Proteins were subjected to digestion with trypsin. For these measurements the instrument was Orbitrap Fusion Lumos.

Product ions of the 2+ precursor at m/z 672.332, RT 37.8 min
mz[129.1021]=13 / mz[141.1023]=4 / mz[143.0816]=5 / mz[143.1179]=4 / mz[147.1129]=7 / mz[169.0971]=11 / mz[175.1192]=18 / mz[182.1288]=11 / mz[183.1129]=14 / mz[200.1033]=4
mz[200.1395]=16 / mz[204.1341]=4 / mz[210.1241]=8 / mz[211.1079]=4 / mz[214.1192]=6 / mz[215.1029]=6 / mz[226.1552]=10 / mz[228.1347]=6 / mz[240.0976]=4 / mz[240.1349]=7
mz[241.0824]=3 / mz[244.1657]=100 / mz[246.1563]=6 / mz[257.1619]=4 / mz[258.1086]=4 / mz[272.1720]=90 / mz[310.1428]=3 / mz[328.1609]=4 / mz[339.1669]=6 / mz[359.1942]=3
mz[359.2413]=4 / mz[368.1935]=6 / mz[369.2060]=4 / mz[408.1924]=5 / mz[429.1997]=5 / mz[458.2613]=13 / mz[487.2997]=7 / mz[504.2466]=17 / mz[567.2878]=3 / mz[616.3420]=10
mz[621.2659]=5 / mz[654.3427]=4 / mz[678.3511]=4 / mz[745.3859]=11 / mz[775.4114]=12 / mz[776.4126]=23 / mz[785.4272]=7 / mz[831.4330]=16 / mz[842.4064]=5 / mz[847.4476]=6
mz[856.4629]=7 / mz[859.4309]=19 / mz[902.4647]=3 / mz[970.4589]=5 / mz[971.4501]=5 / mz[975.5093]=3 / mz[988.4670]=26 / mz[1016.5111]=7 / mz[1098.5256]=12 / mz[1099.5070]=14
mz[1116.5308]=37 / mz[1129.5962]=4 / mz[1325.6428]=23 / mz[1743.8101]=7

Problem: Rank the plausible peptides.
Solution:
- QVQENEEQLAR	0.99

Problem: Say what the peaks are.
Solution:
y1+	175.1192
y2+	246.1563
y3+	359.2413
y4+	487.2997
y5+	616.3420
y6+	745.3859
y7+	859.4309
y8+	988.4670
y9+	1116.5308
b2+	228.1347
y7-NH3+	842.4064
y8-H2O+	970.4589
y8-NH3+	971.4501
y9-NH3+	1099.5070
b2-H2O+	210.1241
b2-NH3+	211.1079
b3-NH3+	339.1669
a2+	200.1395

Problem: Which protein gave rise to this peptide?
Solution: Uncharacterized protein (g.21069, A0A1B6ENF8, Cuerna arida), residues 335 to 345 (not unique: other genes encoding it, 2).

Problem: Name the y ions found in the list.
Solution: y1, y2, y3, y4, y5, y6, y7, y8 and y9.

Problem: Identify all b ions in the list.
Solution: b2.

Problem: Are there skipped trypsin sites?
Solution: It has none.